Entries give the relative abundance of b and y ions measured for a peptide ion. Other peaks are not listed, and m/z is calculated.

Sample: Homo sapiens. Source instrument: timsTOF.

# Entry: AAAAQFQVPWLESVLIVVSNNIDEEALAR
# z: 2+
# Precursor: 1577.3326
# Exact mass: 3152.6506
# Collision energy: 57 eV
688.3413;68.4 (b7), 787.4097;100.0 (b8), 1030.5164;44.7 (y9), 1231.5913;73.7 (y11), 1330.6598;55.3 (y12)
1429.7281;76.3 (y13)

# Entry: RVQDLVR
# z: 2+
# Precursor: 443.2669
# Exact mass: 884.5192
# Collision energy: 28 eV
256.1768;53.9 (b2), 387.2714;57.5 (y3), 499.2623;100.0 (b4), 502.2984;34.2 (y4), 612.3464;69.4 (b5)
630.3569;50.8 (y5), 711.4148;43.5 (b6), 729.4254;88.6 (y6)

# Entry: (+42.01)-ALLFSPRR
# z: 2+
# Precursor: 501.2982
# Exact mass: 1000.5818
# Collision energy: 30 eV
227.1390;23.6 (b2), 340.2231;100.0 (b3), 428.2728;34.4 (y3), 487.2915;91.7 (b4), 515.3049;45.2 (y4)
662.3733;68.8 (y5), 775.4573;59.9 (y6), 888.5414;45.2 (y7)

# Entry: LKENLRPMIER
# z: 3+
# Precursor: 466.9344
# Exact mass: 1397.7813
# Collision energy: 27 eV
304.1616;31.9 (y2), 371.2289;29.2 (b3), 377.7321;32.7 (b6^2+), 401.2236;20.4 (y6^2+), 457.7657;25.5 (y7^2+)
514.7871;29.5 (y8^2+), 548.2861;27.9 (y4), 579.3084;99.5 (y9^2+), 643.3559;100.0 (y10^2+), 645.3389;55.0 (y5)

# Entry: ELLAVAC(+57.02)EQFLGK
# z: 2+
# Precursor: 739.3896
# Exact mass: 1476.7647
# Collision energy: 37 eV
243.1339;22.4 (b2), 317.2183;17.4 (y3), 356.2180;33.4 (b3), 427.2551;23.6 (b4), 464.2867;7.6 (y4)
526.3235;14.2 (b5), 592.3453;27.0 (y5), 721.3879;14.5 (y6), 757.3913;21.6 (b7), 881.4186;11.1 (y7)
886.4339;15.7 (b8), 952.4557;100.0 (y8), 1014.4924;9.1 (b9), 1051.5240;22.9 (y9), 1122.5612;52.6 (y10)
1161.5609;19.9 (b10), 1235.6453;12.8 (y11), 1274.6449;18.4 (b11)

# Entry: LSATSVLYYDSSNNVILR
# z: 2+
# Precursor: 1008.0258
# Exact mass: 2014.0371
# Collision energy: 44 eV
288.2030;67.9 (y2), 373.2082;17.6 (b4), 401.2871;50.4 (y3), 460.2402;42.0 (b5), 559.3086;34.4 (b6)
614.3984;67.2 (y5), 672.3926;61.8 (b7), 728.4413;51.1 (y6), 815.4734;74.8 (y7), 835.4560;35.1 (b8)
902.5054;20.6 (y8), 998.5193;100.0 (b9), 1017.5323;73.3 (y9), 1113.5463;25.2 (b10), 1180.5957;39.7 (y10)
1200.5782;32.1 (b11), 1343.6591;81.7 (y11), 1456.7430;23.7 (y12), 1614.7646;44.3 (b15)